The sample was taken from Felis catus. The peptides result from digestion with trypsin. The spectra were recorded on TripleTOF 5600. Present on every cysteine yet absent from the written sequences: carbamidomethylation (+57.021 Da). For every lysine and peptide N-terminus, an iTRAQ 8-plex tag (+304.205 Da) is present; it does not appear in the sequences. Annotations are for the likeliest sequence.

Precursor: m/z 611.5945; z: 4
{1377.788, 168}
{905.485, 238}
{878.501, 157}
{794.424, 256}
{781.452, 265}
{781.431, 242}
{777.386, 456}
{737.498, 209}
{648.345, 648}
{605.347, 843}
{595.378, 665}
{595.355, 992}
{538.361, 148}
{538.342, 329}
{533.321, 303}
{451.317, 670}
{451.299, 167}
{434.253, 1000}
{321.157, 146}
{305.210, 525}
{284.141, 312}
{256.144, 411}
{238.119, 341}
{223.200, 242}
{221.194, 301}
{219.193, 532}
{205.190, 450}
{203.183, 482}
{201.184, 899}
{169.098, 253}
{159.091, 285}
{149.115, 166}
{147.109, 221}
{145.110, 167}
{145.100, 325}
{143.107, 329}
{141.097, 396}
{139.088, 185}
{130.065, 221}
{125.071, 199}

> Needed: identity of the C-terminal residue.
Lysine, i.e. K.

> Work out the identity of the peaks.
451.32 y1 +K
538.34 y2 +S
595.38 y3 +G
781.45 y4 +W
878.50 y5 +P
434.25 b1 +E
533.32 b2 +V
648.35 b3 +D
777.39 b4 +E
605.35 b5 2+ +K
1377.79 b7 +PA
159.09 W immonium
305.21 cleaved tag

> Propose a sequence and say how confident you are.
EVDEKPASTPWGSK [99%]